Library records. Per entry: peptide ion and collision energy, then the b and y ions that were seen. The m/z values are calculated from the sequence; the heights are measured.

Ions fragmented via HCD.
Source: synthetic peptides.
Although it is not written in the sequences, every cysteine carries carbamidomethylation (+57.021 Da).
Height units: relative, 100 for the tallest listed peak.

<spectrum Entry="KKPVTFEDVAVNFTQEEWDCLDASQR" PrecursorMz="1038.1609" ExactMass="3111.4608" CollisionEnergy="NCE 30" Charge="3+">
<mz>129.102 175.119 257.197 303.178 390.210 453.318 461.247 473.256 522.790 554.366 558.308 575.751 576.274 607.843 664.864 689.358 701.434 738.398 768.823 788.922 830.477 849.388 852.951 917.473 945.504 964.415 981.994 1044.572 1075.034 1115.609 1132.547 1150.495 1214.678 1279.537 1326.618 1328.721 1408.580 1475.789 1536.638 1576.837 1637.686 1784.754</mz>
<rel_int>23 19 20 17 41 11 79 1 8 6 15 2 61 12 23 35 5 16 2 15 7 74 11 17 17 100 16 19 6 31 7 80 29 52 2 16 43 9 14 6 11 2</rel_int>
<assignment>"b2++" "y1" "b2" "y2" "y3" "b4" "y4" "b8++" "b9++" "b5" "b10++" "y9++" "y5" "b11++" "b12++" "y6" "b6" "b13++" "y12++" "b14++" "b7" "y7" "b15++" "b16++" "b8" "y8" "b17++" "b9" "b18++" "b10" "b19++" "y9" "b11" "y10" "b22++" "b12" "y11" "b13" "y12" "b14" "y13" "y14"</assignment>
</spectrum>

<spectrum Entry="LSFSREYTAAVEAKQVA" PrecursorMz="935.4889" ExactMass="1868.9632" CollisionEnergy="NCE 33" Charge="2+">
<mz>189.123 201.123 317.182 445.277 516.314 528.261 563.780 591.325 613.314 645.357 677.836 713.354 720.367 841.431 883.431 890.965 984.479 1055.516 1126.553 1225.621 1354.664 1425.701 1553.796</mz>
<rel_int>2 3 7 13 6 14 22 4 7 3 5 6 5 100 8 35 7 18 50 43 74 44 26</rel_int>
<assignment>"y2" "b2" "y3" "y4" "y5" "b9++" "b10++" "b5" "b11++" "y6" "b12++" "b13++" "b6" "b15++" "b7" "b16++" "b8" "b9" "b10" "b11" "b12" "b13" "b14"</assignment>
</spectrum>

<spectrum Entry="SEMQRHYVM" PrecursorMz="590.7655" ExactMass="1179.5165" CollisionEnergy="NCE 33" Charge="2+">
<mz>150.058 217.082 249.127 385.174 466.706 482.728 516.240 547.250 632.282 705.350 769.341 833.409 932.404 964.449</mz>
<rel_int>9 30 14 58 80 10 27 5 23 6 100 16 23 27</rel_int>
<assignment>"y1" "b2" "y2" "b6++" "b7++" "y7++" "b8++" "y8++" "b5" "y5" "b6" "y6" "b7" "y7"</assignment>
</spectrum>